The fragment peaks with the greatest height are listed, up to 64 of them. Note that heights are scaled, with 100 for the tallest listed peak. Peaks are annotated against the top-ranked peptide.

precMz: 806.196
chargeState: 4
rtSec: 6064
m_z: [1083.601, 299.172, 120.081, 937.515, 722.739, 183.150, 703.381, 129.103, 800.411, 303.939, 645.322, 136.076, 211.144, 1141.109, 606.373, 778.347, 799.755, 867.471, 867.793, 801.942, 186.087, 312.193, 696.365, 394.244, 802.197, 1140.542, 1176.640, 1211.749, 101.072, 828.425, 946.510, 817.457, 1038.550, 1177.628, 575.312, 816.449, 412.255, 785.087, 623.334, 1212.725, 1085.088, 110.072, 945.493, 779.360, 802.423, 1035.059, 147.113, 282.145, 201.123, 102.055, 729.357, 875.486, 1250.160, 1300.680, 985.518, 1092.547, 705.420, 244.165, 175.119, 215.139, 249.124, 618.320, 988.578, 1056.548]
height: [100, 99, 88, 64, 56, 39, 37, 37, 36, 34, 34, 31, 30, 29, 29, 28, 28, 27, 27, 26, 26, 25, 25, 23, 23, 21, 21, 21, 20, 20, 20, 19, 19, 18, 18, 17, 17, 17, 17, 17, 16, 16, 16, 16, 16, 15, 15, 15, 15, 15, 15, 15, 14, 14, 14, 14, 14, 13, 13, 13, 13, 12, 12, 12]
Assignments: 101.072 is a1; 110.072 is immonium H; 120.081 is immonium F; 129.103 is y1-H2O; 136.076 is immonium Y; 147.113 is y1; 183.150 is int(LP-CO); 186.087 is b2; 211.144 is int(LP); 215.139 is int(LT); 249.124 is int(TF); 282.145 is b3-NH3; 299.172 is b3; 312.193 is int(PLT); 394.244 is b4-H2O; 412.255 is b4; 606.373 is y11 2+; 645.322 is int(PLTFAD); 705.420 is b7-H2O; 722.739 is y19 3+; 801.942 is precursor-NH3 4+; 802.197 is precursor-NH3 4+ 13C; 867.471 is y23 3+; 937.515 is y25 3+; 1035.059 is y18 2+; 1038.550 is b10-H2O; 1083.601 is y19 2+; 1141.109 is y20 2+; 1176.640 is y21 2+; 1211.749 is y11; 1250.160 is y22 2+; 1300.680 is y23 2+
ID: QGLLPLTFADPSDYNKIHPVDKLTIQGLK
Est. probability: 90%
PTMs: none | Formula: C148H237N37O43 | Calculated monoisotopic mass: 3220.7496 Da | Taxon: Mus musculus | Observed mass: 3220.755 Da

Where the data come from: Source species: Mus musculus. MTBE/MeOH/NH4Cl extraction; protein pellet lysed in urea, reduced, alkylated, trypsin digested, C18 desalted; nanoLC Q Exactive HF-X, DDA, positive mode. Peptides were generated by digestion with trypsin. Mass spectrometer: Q Exactive HF-X. Fragmentation method: HCD.